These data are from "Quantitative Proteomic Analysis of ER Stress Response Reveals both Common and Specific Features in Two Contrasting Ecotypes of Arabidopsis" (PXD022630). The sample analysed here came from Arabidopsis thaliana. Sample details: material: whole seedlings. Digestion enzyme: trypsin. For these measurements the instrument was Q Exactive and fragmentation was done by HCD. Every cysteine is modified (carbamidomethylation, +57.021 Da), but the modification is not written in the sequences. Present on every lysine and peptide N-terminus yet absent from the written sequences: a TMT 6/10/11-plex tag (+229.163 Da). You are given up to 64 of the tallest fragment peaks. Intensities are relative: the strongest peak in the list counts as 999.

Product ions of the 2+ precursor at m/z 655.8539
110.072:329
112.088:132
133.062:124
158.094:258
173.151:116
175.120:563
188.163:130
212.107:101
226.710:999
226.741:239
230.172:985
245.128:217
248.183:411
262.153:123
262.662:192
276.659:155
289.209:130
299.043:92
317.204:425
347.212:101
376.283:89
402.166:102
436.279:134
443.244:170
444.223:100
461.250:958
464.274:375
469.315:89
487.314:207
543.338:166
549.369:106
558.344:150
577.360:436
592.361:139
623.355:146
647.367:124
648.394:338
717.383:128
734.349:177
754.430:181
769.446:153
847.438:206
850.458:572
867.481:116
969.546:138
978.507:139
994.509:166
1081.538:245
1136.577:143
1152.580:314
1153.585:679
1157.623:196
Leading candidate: SFIASDQASR (99%)
Formula: C53[13C]4H92N15[15N]O19; Error: +7.9 ppm; Explained intensity: 53%; Cleavages seen: 8 of 9; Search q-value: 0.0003; Precursor neutral mass: 1309.693 Da; Order not fixed by the main ion series: S5-D6
Annotation: 112.09 imm(R-NH3) | 158.09 y1-NH3 | 175.12 y1 | 230.17 whole tag | 245.13 y2-NH3 | 262.15 y2 | 289.21 a1 | 317.20 b1 | 402.17 internal ASDQ | 436.28 a2 | 443.24 y4-H2O | 444.22 y4-NH3 | 461.25 y4 | 464.27 b2 | 549.37 a3 | 577.36 b3 | 648.39 b4 | 734.35 y7 | 847.44 y8 | 850.46 b6 | 978.51 b7 | 994.51 y9 | 1136.58 b9